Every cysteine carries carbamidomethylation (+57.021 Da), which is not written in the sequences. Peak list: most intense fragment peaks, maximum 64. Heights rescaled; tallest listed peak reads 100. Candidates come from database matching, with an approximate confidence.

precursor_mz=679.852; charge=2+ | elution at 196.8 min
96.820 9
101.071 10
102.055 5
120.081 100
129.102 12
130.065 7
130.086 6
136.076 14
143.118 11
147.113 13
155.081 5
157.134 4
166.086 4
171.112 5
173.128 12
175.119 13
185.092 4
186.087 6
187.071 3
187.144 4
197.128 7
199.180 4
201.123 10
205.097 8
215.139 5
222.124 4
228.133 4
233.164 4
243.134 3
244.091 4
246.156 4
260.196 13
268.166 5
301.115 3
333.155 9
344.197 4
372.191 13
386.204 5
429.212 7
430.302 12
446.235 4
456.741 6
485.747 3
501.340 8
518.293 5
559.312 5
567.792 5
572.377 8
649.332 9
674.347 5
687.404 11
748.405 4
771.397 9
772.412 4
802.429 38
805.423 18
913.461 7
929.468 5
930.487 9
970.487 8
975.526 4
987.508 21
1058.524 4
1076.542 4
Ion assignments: imm. Q = 101.071, imm. F = 120.081, y1-H2O = 129.102, y1-NH3 = 130.086, internal GL-CO = 143.118, y1 = 147.113, internal GL = 171.112, internal GQ = 186.087, internal DA = 187.071, a2 = 197.128, internal FG = 205.097, internal QD = 244.091, y2 = 260.196, internal GQD = 301.115, internal FGQ = 333.155, a3 = 344.197, b3 = 372.191, b4 = 429.212, y4 = 430.302, y9-H2O²⁺ = 456.741, y10-NH3²⁺ = 485.747, y5 = 501.340, y11²⁺ = 567.792, y6 = 572.377, y7 = 687.404, y8 = 802.429, y9-NH3 = 913.461, y9 = 930.487, y10-NH3 = 970.487, y10 = 987.508
Likeliest peptide: (pyro)-QLFGQDDAAGLLK (confidence 0.99)
Mods: cyclisation to pyroglutamate on the N-terminus
Molecular formula: C61H95N15O20
Share of listed intensity explained: 64%
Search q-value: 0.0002

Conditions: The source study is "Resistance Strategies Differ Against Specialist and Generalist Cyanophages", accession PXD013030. Recorded for this sample: organism: Synechococcus; treatment: uninfected. Proteolysis: trypsin. Which instrument and fragmentation? Q Exactive and HCD.